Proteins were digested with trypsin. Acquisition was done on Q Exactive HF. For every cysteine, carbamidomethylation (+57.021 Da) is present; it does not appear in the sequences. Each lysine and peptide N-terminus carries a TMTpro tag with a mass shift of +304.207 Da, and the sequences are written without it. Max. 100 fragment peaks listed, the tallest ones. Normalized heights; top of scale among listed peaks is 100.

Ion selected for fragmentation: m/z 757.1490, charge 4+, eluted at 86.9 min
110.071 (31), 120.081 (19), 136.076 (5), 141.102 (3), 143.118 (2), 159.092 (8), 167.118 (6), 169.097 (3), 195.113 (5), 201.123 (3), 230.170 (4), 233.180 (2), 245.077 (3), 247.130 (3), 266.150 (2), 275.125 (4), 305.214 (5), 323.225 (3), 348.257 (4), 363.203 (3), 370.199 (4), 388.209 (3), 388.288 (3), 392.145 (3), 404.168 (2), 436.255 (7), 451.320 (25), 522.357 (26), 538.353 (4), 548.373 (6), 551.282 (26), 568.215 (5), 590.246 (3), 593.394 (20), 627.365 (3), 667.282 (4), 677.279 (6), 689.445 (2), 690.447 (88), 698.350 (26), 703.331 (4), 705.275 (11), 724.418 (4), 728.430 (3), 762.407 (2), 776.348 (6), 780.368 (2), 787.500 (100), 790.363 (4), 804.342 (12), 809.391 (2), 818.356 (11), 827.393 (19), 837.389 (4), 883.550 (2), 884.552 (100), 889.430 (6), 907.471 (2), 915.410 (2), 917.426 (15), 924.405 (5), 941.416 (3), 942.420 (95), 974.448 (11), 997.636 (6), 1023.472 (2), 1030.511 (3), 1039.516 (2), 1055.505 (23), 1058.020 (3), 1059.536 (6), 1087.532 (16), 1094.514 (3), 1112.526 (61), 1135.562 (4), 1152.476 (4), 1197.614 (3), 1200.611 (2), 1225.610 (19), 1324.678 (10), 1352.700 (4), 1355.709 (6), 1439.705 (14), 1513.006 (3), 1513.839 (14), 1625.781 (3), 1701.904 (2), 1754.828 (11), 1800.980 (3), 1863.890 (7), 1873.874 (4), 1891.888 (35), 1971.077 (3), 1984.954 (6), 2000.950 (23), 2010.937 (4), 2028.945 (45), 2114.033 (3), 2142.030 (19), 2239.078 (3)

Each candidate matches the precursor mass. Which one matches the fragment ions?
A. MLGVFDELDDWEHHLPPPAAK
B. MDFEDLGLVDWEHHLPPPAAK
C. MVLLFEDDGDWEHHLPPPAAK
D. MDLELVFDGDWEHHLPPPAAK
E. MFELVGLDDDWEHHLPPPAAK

Answer: B (MDFEDLGLVDWEHHLPPPAAK).

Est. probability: 99%
Labelled peaks: 787.500 y5 | 884.552 y6 | 942.420 b5 | 690.447 y4 | 1112.526 b7 | 2028.945 b14 | 1891.888 b13 | 110.071 Imm-H | 698.350 b3 | 551.282 b2 | 522.357 y2 | 451.320 y1 | 2000.950 a14 | 1055.505 b6 | 593.394 y3 | 1225.610 b8 | 2142.030 b15 | 120.081 Imm-F | 827.393 b4 | 1439.705 b10 | 1754.828 b12 | 1324.678 b9 | 159.092 Imm-W | 436.255 b1 | 1863.890 a13 | 997.636 y7 | 167.118 internal PP-CO | 924.405 b5-H2O | 305.214 intact tag | 568.215 internal DWEH | 195.113 internal PP | 275.125 internal HH | 2010.937 b14-H2O | 1873.874 b13-H2O | 169.097 internal PA | 1971.077 y15 | 2114.033 a15 | 1094.514 b7-H2O | 245.077 internal ED | 363.203 internal PPPA | 141.102 internal PA-CO | 1800.980 y13 | 388.209 internal HHL | 2239.078 b16 | 1625.781 b11 | 247.130 internal HH-CO | 392.145 internal DFE | 1197.614 a8 | 590.246 internal WEHH | 404.168 internal EHH | 266.150 internal PPA | 1701.904 y12